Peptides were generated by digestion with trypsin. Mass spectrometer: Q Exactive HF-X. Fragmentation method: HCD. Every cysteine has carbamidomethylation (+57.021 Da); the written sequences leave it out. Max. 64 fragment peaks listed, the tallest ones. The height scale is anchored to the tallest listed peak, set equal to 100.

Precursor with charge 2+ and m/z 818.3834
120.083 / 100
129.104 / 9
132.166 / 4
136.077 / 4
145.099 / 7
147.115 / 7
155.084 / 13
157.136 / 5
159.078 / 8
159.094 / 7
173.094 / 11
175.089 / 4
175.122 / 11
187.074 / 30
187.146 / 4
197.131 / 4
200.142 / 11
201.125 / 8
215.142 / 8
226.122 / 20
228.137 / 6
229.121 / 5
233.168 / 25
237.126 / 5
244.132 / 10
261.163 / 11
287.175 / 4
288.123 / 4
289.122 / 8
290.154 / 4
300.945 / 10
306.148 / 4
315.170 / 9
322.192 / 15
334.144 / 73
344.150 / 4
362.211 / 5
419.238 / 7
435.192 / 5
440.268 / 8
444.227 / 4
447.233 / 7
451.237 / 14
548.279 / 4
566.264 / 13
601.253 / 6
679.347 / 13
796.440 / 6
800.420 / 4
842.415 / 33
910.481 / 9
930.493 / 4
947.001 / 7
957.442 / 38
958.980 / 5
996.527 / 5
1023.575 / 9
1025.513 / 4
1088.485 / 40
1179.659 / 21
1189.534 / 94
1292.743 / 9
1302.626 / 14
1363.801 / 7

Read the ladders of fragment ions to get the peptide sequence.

Charge 2+ and m/z 818.3834 put the neutral mass of the precursor at 1634.752 Da.

y series, read from the C-terminus, starting from water plus a proton (19.018):
y1 175.122: +156.104 = R
y2 322.192: +147.070 = F
y3 451.237: +129.045 = E
y4 566.264: +115.027 = D
y5 679.347: +113.083 = L/I
y6 842.415: +163.068 = Y
y7 957.442: +115.027 = D
y8 1088.485: +131.043 = M
y9 1189.534: +101.049 = T
y10 1302.626: +113.092 = L/I
The last y ion falls 333.13 short of MH+, which corresponds to a mass that would fit F + W, or M(+15.99) + W

b fragments, read from the N-terminus, starting with one proton (1.007):
b(n) 187.074: +186.067 = a mass that would fit W, or A + D, or E + G
b(n) 334.144: +147.070 = F
b(n) 447.233: +113.089 = L/I
b(n) 548.279: +101.046 = T

Sequence with mass gaps: <186.067>FLTMDYLDEFR. L is written for L/I.

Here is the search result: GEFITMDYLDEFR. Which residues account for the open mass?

- GE: calculated 186.064, observed 186.067
Total: 1634.729 Da calculated, 1634.752 Da from the precursor.

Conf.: very strong, 99%
Peaks accounted for:
| m/z | ion |
|---|---|
| 120.083 | imm F |
| 136.077 | imm Y |
| 159.078 | a2 |
| 175.122 | y1 |
| 187.074 | b2 |
| 187.146 | internal IT-CO |
| 197.131 | internal IT-H2O |
| 201.125 | internal LD-CO |
| 215.142 | internal IT |
| 229.121 | internal LD |
| 233.168 | internal FI-CO |
| 261.163 | internal FI |
| 306.148 | a3 |
| 322.192 | y2 |
| 334.144 | b3 |
| 362.211 | internal FIT |
| 447.233 | b4 |
| 451.237 | y3 |
| 548.279 | b5 |
| 566.264 | y4 |
| 679.347 | y5 |
| 842.415 | y6 |
| 957.442 | y7 |
| 1088.485 | y8 |
| 1189.534 | y9 |
| 1302.626 | y10 |
Another precursor seems to contribute: ATAAFVGDDELAIGVLNGAIDHGVK (3+), giving y1 147.115, b2 173.094, b3 244.132, b4 315.170, y4 440.268, y8 796.440, y9 910.481, y10 1023.575, y12 1179.659, y13 1292.743